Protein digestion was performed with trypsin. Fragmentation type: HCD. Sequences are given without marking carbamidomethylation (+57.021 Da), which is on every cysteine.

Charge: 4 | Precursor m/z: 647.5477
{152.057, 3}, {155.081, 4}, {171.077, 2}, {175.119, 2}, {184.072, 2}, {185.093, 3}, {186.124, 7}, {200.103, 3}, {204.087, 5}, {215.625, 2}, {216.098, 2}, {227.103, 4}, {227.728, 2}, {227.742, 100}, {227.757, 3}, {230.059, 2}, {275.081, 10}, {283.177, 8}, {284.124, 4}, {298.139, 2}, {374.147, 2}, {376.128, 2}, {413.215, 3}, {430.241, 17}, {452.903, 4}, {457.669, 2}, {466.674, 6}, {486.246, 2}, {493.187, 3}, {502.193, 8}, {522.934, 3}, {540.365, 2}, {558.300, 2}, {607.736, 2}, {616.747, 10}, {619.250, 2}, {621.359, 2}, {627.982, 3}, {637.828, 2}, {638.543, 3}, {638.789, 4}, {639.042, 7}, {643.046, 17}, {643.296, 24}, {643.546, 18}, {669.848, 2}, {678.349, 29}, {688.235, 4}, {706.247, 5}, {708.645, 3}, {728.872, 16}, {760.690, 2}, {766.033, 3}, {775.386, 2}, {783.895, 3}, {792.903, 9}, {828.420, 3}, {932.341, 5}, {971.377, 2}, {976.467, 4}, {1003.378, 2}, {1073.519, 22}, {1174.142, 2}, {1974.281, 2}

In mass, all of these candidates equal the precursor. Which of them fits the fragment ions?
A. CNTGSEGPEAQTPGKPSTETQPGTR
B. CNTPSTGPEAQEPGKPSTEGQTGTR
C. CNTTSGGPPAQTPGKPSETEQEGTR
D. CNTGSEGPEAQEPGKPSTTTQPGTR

A
Matches (b and y ions) = 17 for A, 3 for B, 3 for C and 14 for D.

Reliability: very strong
Peak labels: y1 at 175.119, y4 at 430.241, y4^2 at 215.625, y5 at 558.300, y9 at 976.467, y10 at 1073.519, y13^2 at 678.349, y14^2 at 728.872, y14^3 at 486.246, y15^2 at 792.903, y16^2 at 828.420, y18^3 at 627.982, b2 at 275.081, b3 at 376.128, b7 at 706.247, b9 at 932.341, b10 at 1003.378, y4-NH3 at 413.215, y15-H2O^2 at 783.895, b7-H2O at 688.235, prec-H2O^4 at 643.046, prec-NH3^4 at 643.296, internal GP at 155.081, internal PS at 185.093, internal GK at 186.124, internal AQ at 200.103, internal NT at 216.098, internal PE at 227.103, internal PGK at 283.177, internal EGP at 284.124, internal PEA at 298.139, prec-NH3^4 isotope at 643.546